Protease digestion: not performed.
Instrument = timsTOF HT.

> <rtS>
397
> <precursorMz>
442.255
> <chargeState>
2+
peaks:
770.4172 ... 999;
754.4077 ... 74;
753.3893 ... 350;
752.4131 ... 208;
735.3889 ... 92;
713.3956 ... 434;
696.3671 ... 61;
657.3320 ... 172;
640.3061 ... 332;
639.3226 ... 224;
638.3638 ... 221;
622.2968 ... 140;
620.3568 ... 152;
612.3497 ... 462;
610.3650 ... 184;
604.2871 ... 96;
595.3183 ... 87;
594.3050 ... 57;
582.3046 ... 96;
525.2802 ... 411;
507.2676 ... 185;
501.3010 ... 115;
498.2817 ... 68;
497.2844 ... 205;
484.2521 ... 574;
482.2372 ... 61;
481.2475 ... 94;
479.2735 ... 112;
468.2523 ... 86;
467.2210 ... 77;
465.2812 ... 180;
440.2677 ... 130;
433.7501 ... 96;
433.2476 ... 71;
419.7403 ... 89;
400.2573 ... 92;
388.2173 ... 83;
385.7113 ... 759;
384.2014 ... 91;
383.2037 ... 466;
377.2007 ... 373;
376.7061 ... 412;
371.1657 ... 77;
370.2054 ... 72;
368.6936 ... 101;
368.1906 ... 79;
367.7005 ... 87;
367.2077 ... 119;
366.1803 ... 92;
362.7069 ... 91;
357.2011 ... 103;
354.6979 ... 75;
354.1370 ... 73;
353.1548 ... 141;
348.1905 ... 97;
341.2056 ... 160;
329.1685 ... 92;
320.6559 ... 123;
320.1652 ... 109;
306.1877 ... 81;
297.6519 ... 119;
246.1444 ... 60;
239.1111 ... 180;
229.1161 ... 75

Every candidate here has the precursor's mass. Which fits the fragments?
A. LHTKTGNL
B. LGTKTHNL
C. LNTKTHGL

Choice B (LGTKTHNL). Ion types: b and y; matched: 6 for A, 13 for B and 5 for C.

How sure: confident, 99%
Annotation: 229.1161 y2-NH3 | 246.1444 y2 | 353.1548 internal THN | 357.2011 y6 2+ | 366.1803 y3-NH3 | 367.2077 internal KTH | 367.7005 b7-H2O 2+ | 368.1906 b7-NH3 2+ | 376.7061 b7 2+ | 377.2007 y7-NH3 2+ | 383.2037 y3 | 385.7113 y7 2+ | 388.2173 internal GTKT | 400.2573 b4 | 433.2476 prec-H2O 2+ | 467.2210 y4-NH3 | 484.2521 y4 | 501.3010 b5 | 595.3183 y5-NH3 | 610.3650 a6 | 612.3497 y5 | 620.3568 b6-H2O | 638.3638 b6 | 696.3671 y6-NH3 | 713.3956 y6 | 752.4131 b7 | 753.3893 y7-NH3 | 770.4172 y7